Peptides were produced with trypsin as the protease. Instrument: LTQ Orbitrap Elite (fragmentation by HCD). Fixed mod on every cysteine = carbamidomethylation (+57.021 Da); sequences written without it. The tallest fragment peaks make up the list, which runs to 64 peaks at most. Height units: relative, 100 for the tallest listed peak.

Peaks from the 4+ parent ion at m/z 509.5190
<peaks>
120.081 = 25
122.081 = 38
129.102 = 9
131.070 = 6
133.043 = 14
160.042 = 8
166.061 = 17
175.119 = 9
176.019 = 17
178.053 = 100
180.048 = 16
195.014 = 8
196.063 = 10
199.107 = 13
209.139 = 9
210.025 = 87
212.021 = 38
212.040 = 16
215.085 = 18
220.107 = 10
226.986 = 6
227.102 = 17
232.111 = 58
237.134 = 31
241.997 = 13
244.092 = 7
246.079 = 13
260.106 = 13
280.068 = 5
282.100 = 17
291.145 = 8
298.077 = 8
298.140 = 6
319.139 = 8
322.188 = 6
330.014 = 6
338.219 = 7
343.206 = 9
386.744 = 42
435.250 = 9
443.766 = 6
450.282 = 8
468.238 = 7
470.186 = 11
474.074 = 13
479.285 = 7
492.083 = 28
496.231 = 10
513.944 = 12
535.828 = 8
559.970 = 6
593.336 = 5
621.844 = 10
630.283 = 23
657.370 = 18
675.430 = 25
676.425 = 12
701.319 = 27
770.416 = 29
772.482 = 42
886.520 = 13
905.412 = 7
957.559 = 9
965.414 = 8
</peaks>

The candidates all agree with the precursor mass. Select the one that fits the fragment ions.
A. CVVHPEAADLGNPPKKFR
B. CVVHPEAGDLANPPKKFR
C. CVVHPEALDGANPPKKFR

Choice B, CVVHPEAGDLANPPKKFR.

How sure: 99%
Fragment assignments:
| m/z | ion |
|---|---|
| 120.081 | F immonium |
| 133.043 | a1 |
| 175.119 | y1 |
| 232.111 | a2 |
| 244.092 | int AGD |
| 260.106 | b2 |
| 298.140 | int PEA |
| 322.188 | y2 |
| 338.219 | y5++ |
| 386.744 | y6++ |
| 435.250 | y7-NH3++ |
| 443.766 | y7++ |
| 450.282 | y3 |
| 468.238 | a4 |
| 470.186 | int PEAGD |
| 479.285 | y8++ |
| 496.231 | b4 |
| 513.944 | y14+++ |
| 535.828 | y9++ |
| 593.336 | y10++ |
| 621.844 | y11++ |
| 657.370 | y12++ |
| 675.430 | y5 |
| 770.416 | y14++ |
| 772.482 | y6 |
| 886.520 | y7 |
| 957.559 | y8 |
| 965.414 | b9 |